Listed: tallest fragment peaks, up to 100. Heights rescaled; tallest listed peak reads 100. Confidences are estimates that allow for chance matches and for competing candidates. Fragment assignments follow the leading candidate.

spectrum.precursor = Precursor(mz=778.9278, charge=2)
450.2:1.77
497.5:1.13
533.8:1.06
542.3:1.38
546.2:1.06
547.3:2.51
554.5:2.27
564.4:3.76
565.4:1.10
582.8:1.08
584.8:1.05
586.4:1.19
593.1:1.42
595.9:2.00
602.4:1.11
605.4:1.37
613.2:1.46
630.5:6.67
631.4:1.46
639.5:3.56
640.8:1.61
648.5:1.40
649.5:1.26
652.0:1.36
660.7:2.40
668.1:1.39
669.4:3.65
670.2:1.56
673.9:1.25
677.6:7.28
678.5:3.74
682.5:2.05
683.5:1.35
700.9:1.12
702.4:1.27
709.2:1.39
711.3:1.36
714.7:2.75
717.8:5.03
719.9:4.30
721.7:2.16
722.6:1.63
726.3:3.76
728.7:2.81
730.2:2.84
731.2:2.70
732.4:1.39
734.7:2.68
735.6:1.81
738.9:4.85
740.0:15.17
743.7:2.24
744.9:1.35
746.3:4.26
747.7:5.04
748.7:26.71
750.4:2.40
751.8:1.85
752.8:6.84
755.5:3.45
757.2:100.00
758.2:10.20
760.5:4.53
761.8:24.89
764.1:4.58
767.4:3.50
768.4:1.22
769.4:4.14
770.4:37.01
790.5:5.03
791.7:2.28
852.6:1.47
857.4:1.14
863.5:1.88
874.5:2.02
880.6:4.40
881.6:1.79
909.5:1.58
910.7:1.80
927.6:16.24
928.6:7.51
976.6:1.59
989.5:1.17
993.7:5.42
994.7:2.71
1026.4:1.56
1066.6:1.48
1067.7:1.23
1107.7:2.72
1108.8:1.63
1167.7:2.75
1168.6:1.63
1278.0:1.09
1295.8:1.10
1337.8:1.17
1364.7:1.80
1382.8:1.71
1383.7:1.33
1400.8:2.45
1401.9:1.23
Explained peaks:
- 564.4: y5
- 677.6: y6 +I
- 790.5: y7 +I
- 927.6: y8 +H
- 728.7: y13++
- 630.5: b6
- 767.4: b7 +H
- 880.6: b8 +I
- 993.7: b9 +I
- 1107.7: b10 +N
- 547.3: y5-NH3
- 1167.7: y10-NH3
- 770.4: prec-H2O++
- 565.4: y5 isotope
- 631.4: b6 isotope
- 678.5: y6 isotope
- 768.4: b7 isotope
- 791.7: y7 isotope
- 881.6: b8 isotope
- 928.6: y8 isotope
- 994.7: b9 isotope
- 1108.8: b10 isotope
- 1168.6: y10-NH3 isotope
Leading candidate: TTGLTRHIINTSSR (0.99)
Modified residues: none
Theoretical neutral mass: 1555.8431 Da
Mass error: -1.3 ppm
Matched intensity: 28%
Cleavages seen: 6 of 13
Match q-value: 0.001
Taxon: Mus musculus
Order taken from the database: T2-R6, T11-R14

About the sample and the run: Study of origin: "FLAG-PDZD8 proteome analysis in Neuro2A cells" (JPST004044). Source organism: Mus musculus. The study identifies proteins that associate with PDZD8 in mouse neuroblastoma Neuro2A cells. FLAG-PDZD8 complexes were immunopurified from cells stably expressing FLAG-PDZD8 or a control vector, and peptides found in the control were subtracted to define PDZD8 interactors. Sample conditions: strain: Neuro2A; material: cells; extract: FLAG immunoprecipitate. Enzymatic digestion was performed using trypsin. MS/MS acquired on LTQ Orbitrap. Fragments were measured at unit resolution, so match them within 0.5 m/z.